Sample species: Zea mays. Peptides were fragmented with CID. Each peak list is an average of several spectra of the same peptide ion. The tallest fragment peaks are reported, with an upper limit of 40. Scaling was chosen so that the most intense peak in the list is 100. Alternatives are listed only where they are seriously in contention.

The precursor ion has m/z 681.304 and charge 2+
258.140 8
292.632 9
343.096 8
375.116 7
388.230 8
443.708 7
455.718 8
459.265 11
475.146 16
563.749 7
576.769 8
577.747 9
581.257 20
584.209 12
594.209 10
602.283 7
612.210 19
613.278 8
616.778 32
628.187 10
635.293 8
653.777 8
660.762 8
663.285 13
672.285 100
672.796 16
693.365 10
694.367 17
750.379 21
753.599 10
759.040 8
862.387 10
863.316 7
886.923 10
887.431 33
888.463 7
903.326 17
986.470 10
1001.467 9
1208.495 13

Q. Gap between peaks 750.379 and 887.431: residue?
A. Delta = 137.052; match: histidine (H) (residue mass 137.059).

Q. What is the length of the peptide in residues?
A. Residue count: 13.

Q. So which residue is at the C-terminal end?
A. That is arginine (R).

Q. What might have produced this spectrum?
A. EAC(cam)GGHGYAAVNR 99%

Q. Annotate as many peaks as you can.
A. 343.096 b3-H2O, 388.230 y3, 459.265 y4, 475.146 b5, 581.257 y11++, 584.209 a6, 594.209 b6-H2O, 612.210 b6, 616.778 y12++, 672.285 prec-H2O++, 672.796 prec-NH3++, 693.365 y6, 750.379 y7, 887.431 y8, 903.326 b9, 1001.467 y10

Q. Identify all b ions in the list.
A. b5, b6 and b9.

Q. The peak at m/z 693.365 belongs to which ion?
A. The ion at m/z 693.365 is y6, corresponding to the last 6 residues (YAAVNR), charge 1+.